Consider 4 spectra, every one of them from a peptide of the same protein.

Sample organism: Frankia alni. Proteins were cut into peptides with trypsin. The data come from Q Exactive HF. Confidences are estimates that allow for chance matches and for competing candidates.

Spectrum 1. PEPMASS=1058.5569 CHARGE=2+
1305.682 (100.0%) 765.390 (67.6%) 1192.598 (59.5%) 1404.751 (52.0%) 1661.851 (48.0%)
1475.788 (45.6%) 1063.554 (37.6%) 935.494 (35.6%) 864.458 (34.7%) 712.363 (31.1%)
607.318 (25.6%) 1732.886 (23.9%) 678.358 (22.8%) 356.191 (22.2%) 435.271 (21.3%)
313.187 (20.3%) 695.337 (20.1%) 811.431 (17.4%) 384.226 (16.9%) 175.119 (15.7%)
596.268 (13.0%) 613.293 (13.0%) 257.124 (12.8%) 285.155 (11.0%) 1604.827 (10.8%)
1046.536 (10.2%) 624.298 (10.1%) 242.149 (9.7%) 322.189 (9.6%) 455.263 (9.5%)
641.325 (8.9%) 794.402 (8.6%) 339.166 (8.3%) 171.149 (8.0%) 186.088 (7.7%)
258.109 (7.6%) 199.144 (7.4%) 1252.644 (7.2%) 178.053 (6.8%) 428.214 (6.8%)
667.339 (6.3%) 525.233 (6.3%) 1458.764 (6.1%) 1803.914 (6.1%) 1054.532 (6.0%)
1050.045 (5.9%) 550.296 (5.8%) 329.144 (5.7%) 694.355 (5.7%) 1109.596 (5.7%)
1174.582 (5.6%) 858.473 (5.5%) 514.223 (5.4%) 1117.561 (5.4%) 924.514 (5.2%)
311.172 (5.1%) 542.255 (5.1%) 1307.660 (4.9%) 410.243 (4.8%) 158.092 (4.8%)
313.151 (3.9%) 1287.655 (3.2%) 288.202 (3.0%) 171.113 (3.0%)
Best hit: VVNAAGEAVLEQAVSAGDIFR (confidence 99%)
Explained peaks:
1305.68	y12
765.39	y7
1192.60	y11
1404.75	y13
1661.85	y16
1475.79	y14
1063.55	y10
935.49	y9
864.46	y8
712.36	b8
607.32	y5
1732.89	y17
678.36	y6
356.19	int(VNAA)
435.27	y3
313.19	b3
695.34	b8-NH3
811.43	b9
384.23	b4
175.12	y1
257.12	int(NAA)
285.16	int(VNA)
1604.83	y15
1046.54	y10-NH3
624.30	b7-NH3
322.19	y2
455.26	b5
641.33	b7
794.40	b9-NH3
171.15	a2
186.09	int(NA)
258.11	int(EQ)
199.14	b2
1252.64	b13
428.21	int(EQAV)
1458.76	y14-NH3
1803.91	y18
1050.05	precursor-NH3²⁺
550.30	y4
329.14	int(EQA)
694.36	b8-H2O
1174.58	y11-H2O
924.51	b10
158.09	y1-NH3
171.11	int(AV)

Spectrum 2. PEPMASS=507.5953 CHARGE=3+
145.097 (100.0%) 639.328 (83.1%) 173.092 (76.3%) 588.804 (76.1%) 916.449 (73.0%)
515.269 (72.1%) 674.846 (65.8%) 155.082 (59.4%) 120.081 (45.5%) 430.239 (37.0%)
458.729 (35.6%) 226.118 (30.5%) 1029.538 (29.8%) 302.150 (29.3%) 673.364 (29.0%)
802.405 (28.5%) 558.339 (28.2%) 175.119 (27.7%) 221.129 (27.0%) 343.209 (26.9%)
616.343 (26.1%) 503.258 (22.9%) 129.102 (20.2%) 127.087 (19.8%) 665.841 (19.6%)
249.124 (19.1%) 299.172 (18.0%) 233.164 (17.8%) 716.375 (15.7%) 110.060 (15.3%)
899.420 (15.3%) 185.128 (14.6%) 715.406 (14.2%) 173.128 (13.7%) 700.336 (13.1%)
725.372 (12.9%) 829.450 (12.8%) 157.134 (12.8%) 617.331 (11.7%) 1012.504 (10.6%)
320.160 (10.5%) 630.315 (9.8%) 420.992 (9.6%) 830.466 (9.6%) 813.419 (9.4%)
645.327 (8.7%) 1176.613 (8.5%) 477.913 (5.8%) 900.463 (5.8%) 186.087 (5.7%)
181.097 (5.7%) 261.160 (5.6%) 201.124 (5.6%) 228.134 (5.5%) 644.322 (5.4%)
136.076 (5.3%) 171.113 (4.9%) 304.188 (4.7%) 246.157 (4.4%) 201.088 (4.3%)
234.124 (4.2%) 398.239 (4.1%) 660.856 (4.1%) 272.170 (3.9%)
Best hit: ATATFLNEDKSPAR (confidence 99%)
Explained peaks:
145.10	a2
639.33	y11²⁺
173.09	b2
588.80	y10²⁺
916.45	y8
515.27	y9²⁺
674.85	y12²⁺
155.08	b2-H2O
120.08	imm F
430.24	y4
458.73	y8²⁺
226.12	b3-H2O
1029.54	y9
302.15	int(ATF-H2O)
673.36	y6
802.41	y7
558.34	y5
175.12	y1
221.13	int(TF-CO)
343.21	y3
665.84	y12-H2O²⁺
249.12	int(TF)
233.16	int(FL-CO)
899.42	y8-NH3
725.37	y13²⁺
1012.50	y9-NH3
320.16	int(ATF)
1176.61	y10
261.16	int(FL)
228.13	int(LN)
246.16	y2

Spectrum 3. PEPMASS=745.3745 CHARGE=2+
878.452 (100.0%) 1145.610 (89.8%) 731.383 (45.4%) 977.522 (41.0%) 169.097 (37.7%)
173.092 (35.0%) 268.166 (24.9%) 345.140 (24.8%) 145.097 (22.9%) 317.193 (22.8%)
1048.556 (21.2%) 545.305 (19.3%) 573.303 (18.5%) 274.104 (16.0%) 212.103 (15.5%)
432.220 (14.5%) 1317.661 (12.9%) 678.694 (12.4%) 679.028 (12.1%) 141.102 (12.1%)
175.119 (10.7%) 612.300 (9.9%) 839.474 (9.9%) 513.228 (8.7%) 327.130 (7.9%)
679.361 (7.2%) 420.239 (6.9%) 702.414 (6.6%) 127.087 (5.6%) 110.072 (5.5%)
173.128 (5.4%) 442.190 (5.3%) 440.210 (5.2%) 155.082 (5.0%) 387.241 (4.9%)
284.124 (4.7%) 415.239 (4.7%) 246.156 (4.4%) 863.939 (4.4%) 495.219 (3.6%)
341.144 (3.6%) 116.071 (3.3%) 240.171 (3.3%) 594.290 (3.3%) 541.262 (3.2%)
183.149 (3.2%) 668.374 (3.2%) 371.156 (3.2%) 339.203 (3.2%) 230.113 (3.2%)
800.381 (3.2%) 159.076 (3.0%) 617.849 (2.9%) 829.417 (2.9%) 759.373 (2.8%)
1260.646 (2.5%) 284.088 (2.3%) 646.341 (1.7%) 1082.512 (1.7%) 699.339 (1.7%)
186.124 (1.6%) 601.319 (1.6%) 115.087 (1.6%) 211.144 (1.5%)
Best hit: ATGDPAVFWLDAAR (confidence 99%)
Explained peaks:
878.45	y7
1145.61	y10
731.38	y6
977.52	y8
169.10	int(PA)
173.09	b2
268.17	int(PAV)
345.14	b4
145.10	a2
317.19	y3
1048.56	y9
545.31	y5
573.30	y10²⁺
274.10	int(TGD)
212.10	b3-H2O
432.22	y4
1317.66	y12
141.10	int(PA-CO)
175.12	y1
612.30	b7
513.23	b6
327.13	b4-H2O
442.19	b5
155.08	b2-H2O
284.12	int(DPA)
246.16	y2
495.22	b6-H2O
341.14	int(GDPA)
594.29	b7-H2O
371.16	int(TGDP)
230.11	b3
159.08	int(TG)
759.37	b8
1260.65	y11

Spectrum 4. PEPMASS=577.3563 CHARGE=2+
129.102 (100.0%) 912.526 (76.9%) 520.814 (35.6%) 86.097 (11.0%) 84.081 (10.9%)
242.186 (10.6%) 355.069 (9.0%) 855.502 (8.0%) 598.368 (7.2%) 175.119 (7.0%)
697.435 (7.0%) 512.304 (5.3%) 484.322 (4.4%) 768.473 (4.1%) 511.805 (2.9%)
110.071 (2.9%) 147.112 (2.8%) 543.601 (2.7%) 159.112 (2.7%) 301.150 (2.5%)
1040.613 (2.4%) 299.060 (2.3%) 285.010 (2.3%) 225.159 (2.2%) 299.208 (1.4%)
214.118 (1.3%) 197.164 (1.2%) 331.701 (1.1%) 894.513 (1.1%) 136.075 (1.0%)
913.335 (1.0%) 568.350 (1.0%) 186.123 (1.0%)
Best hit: IKGSAVNPVLR (confidence 99%)
Explained peaks:
912.53	y9
520.81	y10²⁺
86.10	imm L/I
84.08	imm K-NH3
242.19	b2
855.50	y8
598.37	y5
175.12	y1
697.44	y6
512.30	y10-NH3²⁺
484.32	y4
768.47	y7
511.81	y10-H2O²⁺
1040.61	y10
225.16	b2-NH3
299.21	b3
214.12	int(VN)
894.51	y9-H2O
568.35	precursor-H2O²⁺
186.12	int(KG)

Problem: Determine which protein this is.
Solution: Isocitrate dehydrogenase [NADP] (icd, Q0RKL6).

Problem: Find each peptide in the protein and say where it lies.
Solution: IKGSAVNPVLR (129-139), VVNAAGEAVLEQAVSAGDIFR (435-455), ATGDPAVFWLDAAR (477-490), ATATFLNEDKSPAR (634-647).

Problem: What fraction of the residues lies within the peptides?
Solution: Coverage: 60 of 739 residues, 8%.